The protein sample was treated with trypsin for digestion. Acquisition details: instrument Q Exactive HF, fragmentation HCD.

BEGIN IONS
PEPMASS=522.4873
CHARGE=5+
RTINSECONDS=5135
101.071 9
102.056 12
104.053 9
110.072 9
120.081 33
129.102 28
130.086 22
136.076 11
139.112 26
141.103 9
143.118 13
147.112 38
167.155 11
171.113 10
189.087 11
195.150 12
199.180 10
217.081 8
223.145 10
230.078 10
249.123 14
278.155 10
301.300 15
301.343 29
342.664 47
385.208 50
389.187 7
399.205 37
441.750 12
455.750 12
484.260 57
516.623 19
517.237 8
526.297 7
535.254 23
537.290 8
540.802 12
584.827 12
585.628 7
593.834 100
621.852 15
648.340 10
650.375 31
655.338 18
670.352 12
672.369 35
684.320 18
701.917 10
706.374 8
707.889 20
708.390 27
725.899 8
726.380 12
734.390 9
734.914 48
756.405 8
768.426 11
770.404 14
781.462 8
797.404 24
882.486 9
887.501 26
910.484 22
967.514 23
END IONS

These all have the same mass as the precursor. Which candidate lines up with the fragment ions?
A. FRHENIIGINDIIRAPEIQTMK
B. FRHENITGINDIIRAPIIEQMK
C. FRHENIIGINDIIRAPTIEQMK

Answer: C (FRHENIIGINDIIRAPTIEQMK). Counting the matched b and y ions gives 17 for A, 8 for B and 19 for C.

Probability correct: 0.99
Peak labels:
immonium Q: 101.071
immonium E: 102.056
immonium M: 104.053
immonium H: 110.072
immonium F: 120.081
y1-H2O: 129.102
y1-NH3: 130.086
int IG-CO: 143.118
y1: 147.112
int IG: 171.113
int ND: 230.078
y2: 278.155
b5 2+: 342.664
y3-NH3: 389.187
b6 2+: 399.205
b7 2+: 455.750
b8 2+: 484.260
y4-H2O: 517.237
y4: 535.254
y9 2+: 537.290
b9 2+: 540.802
y10-H2O 2+: 584.827
y10 2+: 593.834
y5: 648.340
y11 2+: 650.375
b11 2+: 655.338
b5: 684.320
y12 2+: 707.889
y12 2+ M+1: 708.390
y13-NH3 2+: 756.405
b13 2+: 768.426
b6: 797.404
b7: 910.484
b8: 967.514